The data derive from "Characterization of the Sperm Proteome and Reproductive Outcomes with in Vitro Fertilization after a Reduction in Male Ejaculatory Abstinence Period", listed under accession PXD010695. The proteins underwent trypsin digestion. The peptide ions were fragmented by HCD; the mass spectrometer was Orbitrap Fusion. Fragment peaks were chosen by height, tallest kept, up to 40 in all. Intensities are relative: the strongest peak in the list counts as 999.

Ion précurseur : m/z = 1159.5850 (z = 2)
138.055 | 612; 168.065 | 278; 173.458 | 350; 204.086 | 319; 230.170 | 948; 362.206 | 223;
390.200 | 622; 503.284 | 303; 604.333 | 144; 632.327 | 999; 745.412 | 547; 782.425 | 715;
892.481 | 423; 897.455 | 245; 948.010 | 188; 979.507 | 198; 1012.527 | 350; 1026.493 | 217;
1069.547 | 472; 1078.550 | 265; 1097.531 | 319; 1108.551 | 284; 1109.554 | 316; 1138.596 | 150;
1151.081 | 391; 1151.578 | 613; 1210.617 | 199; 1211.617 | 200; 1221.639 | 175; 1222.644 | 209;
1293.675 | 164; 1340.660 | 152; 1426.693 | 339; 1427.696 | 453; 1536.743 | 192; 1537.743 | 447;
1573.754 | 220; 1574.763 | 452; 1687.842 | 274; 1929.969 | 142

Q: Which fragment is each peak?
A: [(632.327, "b3"), (230.170, "tag ion"), (782.425, "y4"), (390.200, "b1"), (1151.578, "p-NH3++ M+1"), (745.412, "b4"), (1427.696, "y10 M+1"), (892.481, "b5"), (1151.081, "p-NH3++"), (1426.693, "y10"), (1097.531, "y7"), (1109.554, "b7 M+1"), (503.284, "b2"), (1108.551, "b7"), (897.455, "y5"), (362.206, "a1"), (1573.754, "y11"), (1026.493, "y6"), (1222.644, "b8 M+1"), (1211.617, "y8 M+1"), (1210.617, "y8"), (979.507, "b6"), (1536.743, "b11"), (1221.639, "b8"), (604.333, "a3")]

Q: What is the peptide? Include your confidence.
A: [TMT6plex]-C[Carbamidomethyl]LELFSELAEDK[TMT6plex]ENY, almost certain

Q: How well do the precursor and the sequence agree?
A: m/z calculated: 1159.5850. Resulting error: 0.0 ppm.

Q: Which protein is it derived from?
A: Heat shock protein HSP 90-beta (HSP90AB1, P08238), residues 412 to 426.

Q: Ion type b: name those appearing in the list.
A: b1, b2, b3, b4, b5, b6, b7, b8 and b11.